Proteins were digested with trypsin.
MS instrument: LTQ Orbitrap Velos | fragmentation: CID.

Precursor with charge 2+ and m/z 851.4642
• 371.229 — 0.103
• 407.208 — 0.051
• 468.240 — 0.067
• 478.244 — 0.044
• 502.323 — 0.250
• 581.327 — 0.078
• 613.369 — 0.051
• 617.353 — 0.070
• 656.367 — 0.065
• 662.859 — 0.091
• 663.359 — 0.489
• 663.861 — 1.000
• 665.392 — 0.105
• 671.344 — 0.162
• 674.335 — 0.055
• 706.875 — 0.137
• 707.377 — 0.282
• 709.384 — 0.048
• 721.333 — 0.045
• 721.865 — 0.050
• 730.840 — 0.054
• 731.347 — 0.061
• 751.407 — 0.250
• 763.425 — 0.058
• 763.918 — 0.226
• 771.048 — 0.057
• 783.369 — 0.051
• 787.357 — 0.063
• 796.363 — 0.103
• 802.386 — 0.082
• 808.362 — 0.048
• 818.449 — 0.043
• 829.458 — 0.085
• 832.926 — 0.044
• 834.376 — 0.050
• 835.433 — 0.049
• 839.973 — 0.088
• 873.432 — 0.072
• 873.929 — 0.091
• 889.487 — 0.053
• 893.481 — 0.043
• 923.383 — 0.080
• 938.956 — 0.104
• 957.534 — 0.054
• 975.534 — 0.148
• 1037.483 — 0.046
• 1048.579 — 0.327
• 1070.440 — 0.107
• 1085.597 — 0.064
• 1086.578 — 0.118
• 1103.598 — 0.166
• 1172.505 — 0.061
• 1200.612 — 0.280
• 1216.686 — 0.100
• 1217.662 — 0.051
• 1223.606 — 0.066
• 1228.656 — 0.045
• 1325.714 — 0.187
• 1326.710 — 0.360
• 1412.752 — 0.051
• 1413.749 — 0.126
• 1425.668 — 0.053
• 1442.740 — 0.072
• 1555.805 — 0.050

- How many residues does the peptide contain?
  Residue count: 15.

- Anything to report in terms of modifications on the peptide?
  Yes, modified as follows: deamidation on N11.

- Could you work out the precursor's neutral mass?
  Using (m/z − 1.00728) × 2, the mass is 1700.914 Da.

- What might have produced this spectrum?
  1. TVGDLIQKTEN(+0.98)ELLK (very strong, 99%)

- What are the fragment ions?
  468.240 b_5-H2O; 502.323 y_4; 581.327 b_6-H2O; 617.353 y_5; 656.367 y_11-H2O++; 665.392 y_11++; 709.384 b_7-H2O; 721.865 b_13++; 751.407 y_13++; 957.534 y_8-H2O; 975.534 y_8; 1085.597 b_10; 1086.578 y_9-NH3; 1103.598 y_9; 1200.612 b_11; 1216.686 y_10; 1442.740 b_13; 1555.805 b_14